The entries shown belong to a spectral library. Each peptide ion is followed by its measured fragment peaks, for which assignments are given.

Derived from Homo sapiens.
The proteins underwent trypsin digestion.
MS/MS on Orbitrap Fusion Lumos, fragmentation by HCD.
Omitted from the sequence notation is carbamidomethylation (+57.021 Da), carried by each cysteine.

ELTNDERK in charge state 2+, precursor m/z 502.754
129.102 / 786 [y1-H2O+]
130.086 / 154 [y1-NH3+]
147.113 / 293 [y1+]
149.045 / 482
167.055 / 208
175.119 / 56
197.128 / 115
199.180 / 42
215.139 / 264 [a2+]
221.084 / 118
222.124 / 104
225.124 / 46 [b2-H2O+]
226.119 / 54
230.113 / 74
239.095 / 69
239.150 / 305
240.134 / 450
243.134 / 94 [b2+]
246.181 / 49
258.145 / 323
262.140 / 52
276.156 / 251
281.051 / 421
299.062 / 999
303.213 / 40 [y2+]
311.208 / 45
326.968 / 40
329.219 / 82
333.176 / 40
335.208 / 124
339.203 / 57
341.018 / 72
344.977 / 328
351.167 / 56
353.219 / 154
357.214 / 42
359.029 / 212
359.156 / 51
381.691 / 84 [y6++]
386.204 / 57
387.190 / 74
390.235 / 44
404.215 / 57
415.038 / 587
432.257 / 106 [y3+]
438.241 / 95
482.262 / 67
484.755 / 119
493.271 / 634
493.766 / 690
505.263 / 374
547.285 / 101 [y4+]
616.294 / 124
634.303 / 390
644.301 / 70 [y5-NH3+]
661.327 / 132 [y5+]
711.371 / 61
729.381 / 54
745.352 / 52 [y6-NH3+]
747.390 / 660
762.374 / 277 [y6+]
765.370 / 47
839.427 / 87
875.474 / 64
Reliability: very high